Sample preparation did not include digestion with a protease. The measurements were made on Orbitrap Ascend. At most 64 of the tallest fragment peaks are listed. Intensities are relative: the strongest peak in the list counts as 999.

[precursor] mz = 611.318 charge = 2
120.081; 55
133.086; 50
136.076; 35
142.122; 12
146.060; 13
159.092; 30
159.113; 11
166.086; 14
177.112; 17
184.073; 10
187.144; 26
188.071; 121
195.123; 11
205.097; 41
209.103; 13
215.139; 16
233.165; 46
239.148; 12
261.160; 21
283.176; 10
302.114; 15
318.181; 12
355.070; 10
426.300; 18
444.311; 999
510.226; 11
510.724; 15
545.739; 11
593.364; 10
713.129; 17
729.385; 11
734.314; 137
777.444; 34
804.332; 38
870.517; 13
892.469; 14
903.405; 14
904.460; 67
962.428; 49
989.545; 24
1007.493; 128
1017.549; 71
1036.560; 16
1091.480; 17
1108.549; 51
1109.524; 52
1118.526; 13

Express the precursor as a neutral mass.
The m/z less the proton mass (1.00728), all multiplied by 2, is 1220.621 Da.

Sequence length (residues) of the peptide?
10 residues long.

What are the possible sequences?
LTDDGRVFLW
How sure: 99%

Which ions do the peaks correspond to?
ion	m/z
imm(F)	120.08
imm(W)	159.09
a2	187.14
y1	205.10
b2	215.14
y2	318.18
y6	777.44
y7	892.47
b8	904.46
a9	989.55
y8	1007.49
b9	1017.55
y9	1108.55